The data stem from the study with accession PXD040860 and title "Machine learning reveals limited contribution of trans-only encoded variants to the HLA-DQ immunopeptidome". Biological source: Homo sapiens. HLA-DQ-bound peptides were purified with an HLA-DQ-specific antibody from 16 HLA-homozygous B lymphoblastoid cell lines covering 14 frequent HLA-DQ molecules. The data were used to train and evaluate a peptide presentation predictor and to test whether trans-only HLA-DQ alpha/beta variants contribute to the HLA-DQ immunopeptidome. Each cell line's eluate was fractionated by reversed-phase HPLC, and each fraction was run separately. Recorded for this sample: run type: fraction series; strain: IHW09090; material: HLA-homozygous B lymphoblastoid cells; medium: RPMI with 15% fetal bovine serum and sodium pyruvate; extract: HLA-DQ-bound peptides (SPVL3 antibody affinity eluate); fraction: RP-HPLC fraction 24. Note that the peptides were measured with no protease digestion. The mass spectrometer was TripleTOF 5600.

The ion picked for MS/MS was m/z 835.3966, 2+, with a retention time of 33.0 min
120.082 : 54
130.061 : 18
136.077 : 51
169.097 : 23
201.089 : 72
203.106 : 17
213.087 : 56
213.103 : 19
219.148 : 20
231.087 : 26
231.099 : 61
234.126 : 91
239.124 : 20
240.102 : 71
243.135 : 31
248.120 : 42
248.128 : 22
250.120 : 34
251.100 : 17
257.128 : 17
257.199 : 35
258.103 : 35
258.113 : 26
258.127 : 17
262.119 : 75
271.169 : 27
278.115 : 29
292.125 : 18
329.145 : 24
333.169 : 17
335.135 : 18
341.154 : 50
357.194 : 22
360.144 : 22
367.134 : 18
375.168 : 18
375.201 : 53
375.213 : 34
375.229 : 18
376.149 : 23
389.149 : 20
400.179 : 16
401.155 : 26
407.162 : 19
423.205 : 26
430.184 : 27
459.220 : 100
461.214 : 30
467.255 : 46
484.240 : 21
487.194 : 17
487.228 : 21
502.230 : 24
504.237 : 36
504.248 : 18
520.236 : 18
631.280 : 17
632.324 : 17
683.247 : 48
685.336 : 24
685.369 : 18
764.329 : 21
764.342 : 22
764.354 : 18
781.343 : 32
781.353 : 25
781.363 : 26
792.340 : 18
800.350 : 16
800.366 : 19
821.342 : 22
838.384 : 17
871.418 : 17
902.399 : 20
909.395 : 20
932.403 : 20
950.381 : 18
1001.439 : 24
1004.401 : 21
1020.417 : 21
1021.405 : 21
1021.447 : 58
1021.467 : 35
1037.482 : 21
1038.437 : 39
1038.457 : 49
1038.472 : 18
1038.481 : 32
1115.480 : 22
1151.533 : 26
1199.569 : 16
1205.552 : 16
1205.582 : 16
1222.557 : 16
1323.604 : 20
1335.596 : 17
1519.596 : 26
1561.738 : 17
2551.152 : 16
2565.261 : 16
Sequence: NFLENYGEALAAEQT 99%
Modifications: none
Formula: C73H108N18O27
Calculated monoisotopic mass: 1668.7631 Da
Explained intensity: 28%
Cleavages seen: 9 of 14
Measured neutral mass: 1668.779 Da
Matched peaks: 248.13 is y2+ | 632.32 is y6+ | 262.12 is b2+ | 375.20 is b3+ | 504.25 is b4+ | 781.35 is b6+ | 838.38 is b7+ | 1038.46 is b9+ | 1151.53 is b10+ | 1222.56 is b11+ | 231.10 is y2-NH3+ | 360.14 is y3-NH3+ | 871.42 is y9-H2O+ | 357.19 is b3-H2O+ | 487.23 is b4-NH3+ | 764.33 is b6-NH3+ | 821.34 is b7-NH3+ | 950.38 is b8-NH3+ | 1205.55 is b11-NH3+ | 234.13 is a2+ | 329.15 is AEQ internal | 335.14 is NYG internal | 120.08 is imm F | 136.08 is imm Y